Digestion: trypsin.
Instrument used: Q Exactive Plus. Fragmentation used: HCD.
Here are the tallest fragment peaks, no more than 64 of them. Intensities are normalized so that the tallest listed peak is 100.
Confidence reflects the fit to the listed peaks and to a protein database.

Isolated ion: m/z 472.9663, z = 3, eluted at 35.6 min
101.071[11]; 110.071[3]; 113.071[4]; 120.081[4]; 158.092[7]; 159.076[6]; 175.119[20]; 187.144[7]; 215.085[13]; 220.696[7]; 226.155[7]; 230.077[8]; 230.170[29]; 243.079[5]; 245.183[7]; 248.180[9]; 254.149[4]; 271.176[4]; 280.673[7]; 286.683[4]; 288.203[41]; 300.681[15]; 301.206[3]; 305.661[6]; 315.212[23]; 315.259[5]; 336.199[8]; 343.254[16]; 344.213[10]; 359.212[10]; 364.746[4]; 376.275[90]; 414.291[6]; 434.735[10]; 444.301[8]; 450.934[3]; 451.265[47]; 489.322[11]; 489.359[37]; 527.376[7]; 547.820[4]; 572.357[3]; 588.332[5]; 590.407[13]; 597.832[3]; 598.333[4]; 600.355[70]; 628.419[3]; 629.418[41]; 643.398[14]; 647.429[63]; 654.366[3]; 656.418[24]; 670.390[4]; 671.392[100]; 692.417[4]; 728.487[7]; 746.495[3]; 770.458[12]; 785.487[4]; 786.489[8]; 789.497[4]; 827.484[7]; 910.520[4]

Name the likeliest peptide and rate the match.
(+229.16)-IEQAVGTLK(+229.16) [99%]

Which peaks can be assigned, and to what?
376.275 -> y1; 489.359 -> y2; 245.183 -> y2^2+; 590.407 -> y3; 647.429 -> y4; 746.495 -> y5; 343.254 -> b1; 600.355 -> b3; 671.392 -> b4; 770.458 -> b5; 827.484 -> b6; 629.418 -> y4-H2O; 315.212 -> y4-H2O^2+; 728.487 -> y5-H2O; 364.746 -> y5-H2O^2+; 654.366 -> b4-NH3; 910.520 -> b7-H2O; 315.259 -> a1; 444.301 -> a2; 572.357 -> a3; 643.398 -> a4; 159.076 -> int(GT); 101.071 -> immonium Q; 230.170 -> intact tag

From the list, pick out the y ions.
y1, y2, y3, y4 and y5.

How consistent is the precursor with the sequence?
Error +1.2 ppm vs. calculated m/z 472.9657.

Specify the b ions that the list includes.
b1, b3, b4, b5 and b6.

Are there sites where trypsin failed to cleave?
Count: 0.